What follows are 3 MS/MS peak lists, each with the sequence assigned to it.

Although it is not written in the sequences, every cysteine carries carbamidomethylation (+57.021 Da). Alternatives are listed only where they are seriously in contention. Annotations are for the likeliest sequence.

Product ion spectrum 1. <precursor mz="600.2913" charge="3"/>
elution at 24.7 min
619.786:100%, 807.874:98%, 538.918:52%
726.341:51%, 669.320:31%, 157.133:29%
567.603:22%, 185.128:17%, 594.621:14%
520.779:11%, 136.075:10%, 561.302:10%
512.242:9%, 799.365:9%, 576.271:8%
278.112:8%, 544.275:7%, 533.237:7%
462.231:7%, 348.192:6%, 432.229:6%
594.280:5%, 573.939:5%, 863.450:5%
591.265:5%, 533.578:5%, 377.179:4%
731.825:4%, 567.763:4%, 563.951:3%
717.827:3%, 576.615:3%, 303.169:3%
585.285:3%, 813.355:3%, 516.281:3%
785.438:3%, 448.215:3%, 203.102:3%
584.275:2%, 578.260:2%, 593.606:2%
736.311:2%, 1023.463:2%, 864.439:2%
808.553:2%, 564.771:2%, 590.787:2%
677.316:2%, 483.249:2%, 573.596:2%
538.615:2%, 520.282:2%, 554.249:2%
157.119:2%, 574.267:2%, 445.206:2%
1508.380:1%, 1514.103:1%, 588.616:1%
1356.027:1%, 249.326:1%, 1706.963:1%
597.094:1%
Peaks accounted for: y8 863.450; y8^2+ 432.229; y9^2+ +C 512.242; y10^2+ +Q 576.271; y11^2+ +S 619.786; y12^2+ +V 669.320; y13^2+ +N 726.341; y14^2+ +Y 807.874; y14^3+ 538.918; y15^3+ +I 576.615; b2 +AI 185.128; b3 +Y 348.192; b4 +N 462.231; b5 +V 561.302; y10-17^2+ 567.763; y13-17^2+ 717.827; y14-17^2+ 799.365; b4-17 445.206; b5-17 544.275; a2 157.133; precursor-17^3+ 594.621; internal YN 278.112; internal YNV 377.179; Imm-Y 136.075
Rank 1: AIYNVSQCPGHQATPR
Match probability: 90%
Observed mass: 1797.852 Da

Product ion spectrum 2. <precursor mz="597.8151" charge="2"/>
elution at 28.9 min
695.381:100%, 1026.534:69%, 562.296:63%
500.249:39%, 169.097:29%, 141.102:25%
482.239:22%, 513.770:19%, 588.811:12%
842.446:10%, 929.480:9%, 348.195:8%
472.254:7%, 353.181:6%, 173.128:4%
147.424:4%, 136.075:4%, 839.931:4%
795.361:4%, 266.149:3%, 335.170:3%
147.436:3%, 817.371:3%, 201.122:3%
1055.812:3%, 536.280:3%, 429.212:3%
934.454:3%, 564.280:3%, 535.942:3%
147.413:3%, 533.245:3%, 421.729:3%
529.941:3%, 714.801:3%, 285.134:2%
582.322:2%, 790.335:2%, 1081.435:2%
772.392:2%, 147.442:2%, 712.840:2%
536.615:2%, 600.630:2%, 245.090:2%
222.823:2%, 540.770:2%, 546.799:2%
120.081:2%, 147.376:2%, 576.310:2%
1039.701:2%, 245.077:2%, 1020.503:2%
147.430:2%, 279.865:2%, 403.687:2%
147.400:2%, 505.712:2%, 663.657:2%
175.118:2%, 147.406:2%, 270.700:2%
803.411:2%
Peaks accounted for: y1 +R 175.118; y7 695.381; y7^2+ 348.195; y8 +F 842.446; y8^2+ 421.729; y9 +S 929.480; y10 +P 1026.534; y10^2+ 513.770; y11^2+ +P 562.296; b2 +AP 169.097; b3 +P 266.149; b4 +S 353.181; b5 +F 500.249; b11 1020.503; b4-18 335.170; b5-18 482.239; a2 141.102; a5 472.254; precursor-18^2+ 588.811; internal PPSF 429.212; Imm-F 120.081
Rank 1: APPSFPPPAASR
Match probability: 99%
Observed mass: 1193.616 Da

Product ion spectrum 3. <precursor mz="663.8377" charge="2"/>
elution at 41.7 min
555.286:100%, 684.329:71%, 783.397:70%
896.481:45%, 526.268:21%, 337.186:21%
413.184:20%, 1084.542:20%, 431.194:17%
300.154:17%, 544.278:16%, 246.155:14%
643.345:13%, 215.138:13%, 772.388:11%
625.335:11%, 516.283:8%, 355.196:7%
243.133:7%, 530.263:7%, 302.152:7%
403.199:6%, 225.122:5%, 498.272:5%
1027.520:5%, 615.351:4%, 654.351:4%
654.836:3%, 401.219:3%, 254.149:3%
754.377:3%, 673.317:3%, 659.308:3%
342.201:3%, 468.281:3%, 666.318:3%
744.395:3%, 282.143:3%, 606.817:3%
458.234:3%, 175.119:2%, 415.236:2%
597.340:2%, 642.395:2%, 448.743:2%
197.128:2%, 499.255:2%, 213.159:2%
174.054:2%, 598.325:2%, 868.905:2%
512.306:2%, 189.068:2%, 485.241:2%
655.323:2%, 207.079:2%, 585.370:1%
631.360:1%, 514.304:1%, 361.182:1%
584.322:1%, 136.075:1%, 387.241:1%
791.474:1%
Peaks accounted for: y1 +R 175.119; y2 +A 246.155; y3 +D 361.182; y4 +P 458.234; y5 +P 555.286; y6 +E 684.329; y7 +V 783.397; y8 +L 896.481; y8^2+ 448.743; y9 +M 1027.520; y10 +G 1084.542; b2 +EL 243.133; b3 +G 300.154; b4 +M 431.194; b5 +L 544.278; b6 +V 643.345; b7 +E 772.388; y6-18 666.318; b2-18 225.122; b3-18 282.143; b4-18 413.184; b5-18 526.268; b6-18 625.335; b7-18 754.377; a2 215.138; a4 403.199; a5 516.283; a6 615.351; a7 744.395; precursor-18^2+ 654.836; precursor-17^2+ 655.323; internal GM 189.068; internal LV 213.159; internal LGM 302.152; internal LVE 342.201; internal GMLV 401.219; internal LGML 415.236
Rank 1: ELGMLVEPPDAR
Match probability: 99%
Observed mass: 1325.661 Da

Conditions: Experimental condition: run type: standard. Ion dissociation was performed by HCD. Sample: chemically synthesised peptides.